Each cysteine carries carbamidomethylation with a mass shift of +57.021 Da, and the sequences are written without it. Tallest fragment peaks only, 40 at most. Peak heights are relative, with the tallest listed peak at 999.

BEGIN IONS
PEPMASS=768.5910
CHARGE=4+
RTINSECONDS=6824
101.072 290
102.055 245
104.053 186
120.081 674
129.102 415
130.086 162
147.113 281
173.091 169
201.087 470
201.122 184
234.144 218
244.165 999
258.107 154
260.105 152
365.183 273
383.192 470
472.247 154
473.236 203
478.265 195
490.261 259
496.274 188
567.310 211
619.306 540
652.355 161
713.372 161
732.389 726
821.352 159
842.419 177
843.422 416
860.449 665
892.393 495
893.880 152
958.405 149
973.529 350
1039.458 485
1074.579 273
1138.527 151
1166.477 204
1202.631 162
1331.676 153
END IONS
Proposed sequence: EWTGLHDAFVETEDFKGSDDGCTMVPK
Match confidence: tentative
Observed mass: 3070.335 Da
Matched peaks: 244.17 is y(2), 120.08 is imm. F, 892.39 is b(8)-18, 1039.46 is b(9)-18, 129.10 is y(1)-18, 147.11 is y(1), 102.06 is a(1), 1166.48 is y(11), 104.05 is imm. M, 130.09 is y(1)-17, 821.35 is b(7)-18, 893.88 is y(16)(2+), 1138.53 is b(10)-18, 958.41 is y(17)(2+)

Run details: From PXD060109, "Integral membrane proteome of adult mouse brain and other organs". The sample is from Mus musculus. Conditions of this sample: genotype: wild type; material: kidney; extract: integral membrane fraction (carbonate-extracted); time: adult. Cleaved with trypsin.